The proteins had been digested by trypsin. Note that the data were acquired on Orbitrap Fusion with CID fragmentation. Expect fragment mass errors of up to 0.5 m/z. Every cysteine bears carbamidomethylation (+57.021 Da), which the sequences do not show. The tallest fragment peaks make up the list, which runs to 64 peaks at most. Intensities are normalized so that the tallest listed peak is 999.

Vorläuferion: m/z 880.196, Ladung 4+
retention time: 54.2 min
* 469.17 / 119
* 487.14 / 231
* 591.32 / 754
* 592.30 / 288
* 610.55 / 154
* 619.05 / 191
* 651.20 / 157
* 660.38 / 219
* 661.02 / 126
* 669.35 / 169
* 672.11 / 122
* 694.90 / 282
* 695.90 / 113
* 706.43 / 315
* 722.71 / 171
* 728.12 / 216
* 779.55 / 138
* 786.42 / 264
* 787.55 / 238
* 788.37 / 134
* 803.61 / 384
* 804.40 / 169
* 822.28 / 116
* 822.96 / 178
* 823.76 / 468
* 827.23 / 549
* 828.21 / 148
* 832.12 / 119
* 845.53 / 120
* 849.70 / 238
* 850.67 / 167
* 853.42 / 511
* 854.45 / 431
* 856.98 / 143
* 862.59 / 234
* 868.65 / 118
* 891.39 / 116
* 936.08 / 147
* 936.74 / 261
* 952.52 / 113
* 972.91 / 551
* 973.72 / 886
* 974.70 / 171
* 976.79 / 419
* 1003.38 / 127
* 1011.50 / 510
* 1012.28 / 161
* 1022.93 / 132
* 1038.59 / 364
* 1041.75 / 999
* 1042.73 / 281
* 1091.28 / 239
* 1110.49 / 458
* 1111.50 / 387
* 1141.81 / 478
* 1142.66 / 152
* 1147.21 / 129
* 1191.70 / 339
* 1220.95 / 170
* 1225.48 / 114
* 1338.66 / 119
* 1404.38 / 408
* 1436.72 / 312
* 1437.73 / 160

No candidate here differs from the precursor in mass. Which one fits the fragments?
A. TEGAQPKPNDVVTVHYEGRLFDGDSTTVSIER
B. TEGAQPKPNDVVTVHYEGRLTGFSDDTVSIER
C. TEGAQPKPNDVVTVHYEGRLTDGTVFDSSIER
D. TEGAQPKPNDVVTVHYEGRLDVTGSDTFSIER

TEGAQPKPNDVVTVHYEGRLTDGTVFDSSIER, choice C.

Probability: 99%
Peak labels: y18^2 at 1041.75; y5 at 591.32; y17^2 at 972.91; y7 at 853.42; y27^3 at 1011.50; y20^2 at 1141.81; y10 at 1110.49; b27^3 at 976.79; y10 13C at 1111.50; b22^3 at 803.61; b10 at 1038.59; y6 at 706.43; b14 at 1436.72; y5 13C at 592.30; y18^3 at 694.90; y19^2 at 1091.28; b5 at 487.14; b12^2 at 619.05; b13^2 at 669.35; b14 13C at 1437.73; b21^2 at 1147.21; b5-H2O at 469.17; y16^2 at 891.39; y11 at 1225.48; y8 at 952.52